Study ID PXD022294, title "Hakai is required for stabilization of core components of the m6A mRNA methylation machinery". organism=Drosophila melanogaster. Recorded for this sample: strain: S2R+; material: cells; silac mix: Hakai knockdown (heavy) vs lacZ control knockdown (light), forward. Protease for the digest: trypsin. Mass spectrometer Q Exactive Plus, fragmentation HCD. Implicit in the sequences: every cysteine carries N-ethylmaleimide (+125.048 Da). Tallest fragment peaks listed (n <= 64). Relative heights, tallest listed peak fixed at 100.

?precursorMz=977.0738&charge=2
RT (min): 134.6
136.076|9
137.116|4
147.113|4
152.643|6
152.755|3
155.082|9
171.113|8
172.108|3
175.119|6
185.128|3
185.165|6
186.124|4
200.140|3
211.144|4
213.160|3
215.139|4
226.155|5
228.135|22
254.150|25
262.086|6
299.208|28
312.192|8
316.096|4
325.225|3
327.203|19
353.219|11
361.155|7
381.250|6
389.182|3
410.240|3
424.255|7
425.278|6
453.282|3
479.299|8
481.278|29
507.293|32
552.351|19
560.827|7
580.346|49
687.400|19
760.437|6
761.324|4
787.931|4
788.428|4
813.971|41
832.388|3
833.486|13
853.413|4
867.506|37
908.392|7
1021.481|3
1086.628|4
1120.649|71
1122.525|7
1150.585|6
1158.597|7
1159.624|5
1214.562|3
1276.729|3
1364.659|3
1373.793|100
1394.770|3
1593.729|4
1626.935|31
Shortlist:
1) VAGVPGVPGVPGVPGPSLLQR (high)
Monoisotopic mass: 1952.1207 Da
Precursor mass error: +6.3 ppm
Bonds covered: 10 of 20
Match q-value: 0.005
Order not shown by the fragments: V1-A2, G9-V10, P11-V13, P14-Q20
Interpreted peaks: y1 at 175.119; y8 at 867.506; y11 at 1120.649; y11^2 at 560.827; y13 at 1276.729; y14 at 1373.793; y14^2 at 687.400; y17 at 1626.935; y17^2 at 813.971; b2 at 171.113; b3 at 228.135; b4 at 327.203; b5 at 424.255; b6 at 481.278; b7 at 580.346; b10 at 833.486; b13 at 1086.628; a3 at 200.140; a4 at 299.208; a6 at 453.282; a7 at 552.351; internal-PG at 155.082; internal-GVP at 254.150; internal-VPGV at 353.219; internal-PGVPGV at 507.293